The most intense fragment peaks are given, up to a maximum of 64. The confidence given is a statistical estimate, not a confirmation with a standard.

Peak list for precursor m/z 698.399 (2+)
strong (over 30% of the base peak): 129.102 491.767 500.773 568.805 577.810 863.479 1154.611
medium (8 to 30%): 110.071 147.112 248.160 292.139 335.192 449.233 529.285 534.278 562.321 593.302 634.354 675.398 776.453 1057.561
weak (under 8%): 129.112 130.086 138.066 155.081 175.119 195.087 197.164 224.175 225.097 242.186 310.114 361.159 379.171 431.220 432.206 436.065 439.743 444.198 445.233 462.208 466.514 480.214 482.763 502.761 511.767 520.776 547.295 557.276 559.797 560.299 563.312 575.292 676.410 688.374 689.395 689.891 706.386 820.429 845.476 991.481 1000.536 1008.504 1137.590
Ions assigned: y1+ 147.11, y2+ 248.16, y3+ 335.19, y4+ 449.23, y5+ 562.32, y6+ 675.40, y7+ 776.45, y8+ 863.48, y9+ 1000.54, y9++ 500.77, y10+ 1057.56, y10++ 529.29, y11+ 1154.61, y11++ 577.81, y12++ 634.35, b2+ 242.19, y1-H2O+ 129.10, y1-NH3+ 130.09, y4-H2O+ 431.22, y4-NH3+ 432.21, y8-H2O+ 845.48, y9-H2O++ 491.77, y10-NH3++ 520.78, y11-NH3+ 1137.59, y11-H2O++ 568.81, b2-H2O+ 224.18, precursor-H2O++ 689.40, precursor-NH3++ 689.89, int PG 155.08, int GH 195.09, int HS 225.10, int PGH 292.14, int PGHS 379.17, int PGHSTI 593.30, immonium H 110.07
Top hit: KLPGHSTILNSTK, firm, 99%
PTMs: none
Formula: C61H106N18O19
Calculated mass: 1394.7882 Da
Matched intensity: 86%
Precursor neutral mass: 1394.783 Da
Order taken from the database: none

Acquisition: Sample from Homo sapiens. Fragmentation: HCD.